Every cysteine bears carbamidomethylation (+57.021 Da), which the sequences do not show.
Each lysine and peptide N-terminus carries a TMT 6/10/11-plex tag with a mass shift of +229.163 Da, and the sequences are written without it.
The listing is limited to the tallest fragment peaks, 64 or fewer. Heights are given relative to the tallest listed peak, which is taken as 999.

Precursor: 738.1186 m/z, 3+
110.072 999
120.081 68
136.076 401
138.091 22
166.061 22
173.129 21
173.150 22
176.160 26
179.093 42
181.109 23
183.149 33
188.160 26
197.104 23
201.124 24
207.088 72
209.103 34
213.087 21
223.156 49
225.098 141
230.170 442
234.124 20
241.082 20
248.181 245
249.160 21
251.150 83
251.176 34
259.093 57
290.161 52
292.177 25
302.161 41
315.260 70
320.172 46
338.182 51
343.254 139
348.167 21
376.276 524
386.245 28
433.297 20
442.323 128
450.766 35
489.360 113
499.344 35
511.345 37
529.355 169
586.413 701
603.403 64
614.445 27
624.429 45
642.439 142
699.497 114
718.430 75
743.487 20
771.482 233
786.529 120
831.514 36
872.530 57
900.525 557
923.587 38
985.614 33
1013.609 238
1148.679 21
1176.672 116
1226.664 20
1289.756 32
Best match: IVSIEEIYLHSLPIK (99%)
Formula: C99[13C]8H176N20[15N]2O27
Precursor mass error: +2.5 ppm
Observed mass: 2211.334 Da
Peak assignments: imm H = 110.072; y3 = 586.413; b6 = 900.525; y1 = 376.276; intact tag = 230.170; imm Y = 136.076; b7 = 1013.609; b5 = 771.482; b3 = 529.355; b4 = 642.439; int. HS = 225.098; b1 = 343.254; b2 = 442.323; y5 = 786.529; b8 = 1176.672; y4 = 699.497; y2 = 489.360; int. LH = 251.150; int. HS-H2O = 207.088; a1 = 315.260; int. EE = 259.093; a6 = 872.530; int. LHS = 338.182; int. LH-CO = 223.156; int. LHS-H2O = 320.172; b4-H2O = 624.429; y6 = 923.587; b3-H2O = 511.345; a7 = 985.614; b9 = 1289.756; a4 = 614.445; int. SI = 201.124; int. HS-CO = 197.104; a8 = 1148.679; int. SI-CO = 173.129; int. EE-H2O = 241.082; a5 = 743.487

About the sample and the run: Species: Plasmodium falciparum. Target deconvolution of the antimalarial compound SC83288 in live Plasmodium falciparum using isothermal dose-response mass spectrometry cellular thermal shift assay (ITDR-MS-CETSA). Cells were treated with a 10-point drug concentration range plus DMSO, heated at one of four temperatures (37, 50, 55, 60 °C), and the dose series was multiplexed by TMT labelling and split into 20 high-pH fractions per temperature. Conditions of this sample: run type: fraction series; material: live cells; treatment: SC83288 dose series and vehicle (DMSO); thermal challenge temperature: 37 °C; TMT channels: 10-point SC83288 concentration range and DMSO; fraction: 8. Digestion: trypsin. The instrument was Q Exactive, and the fragmentation method was HCD.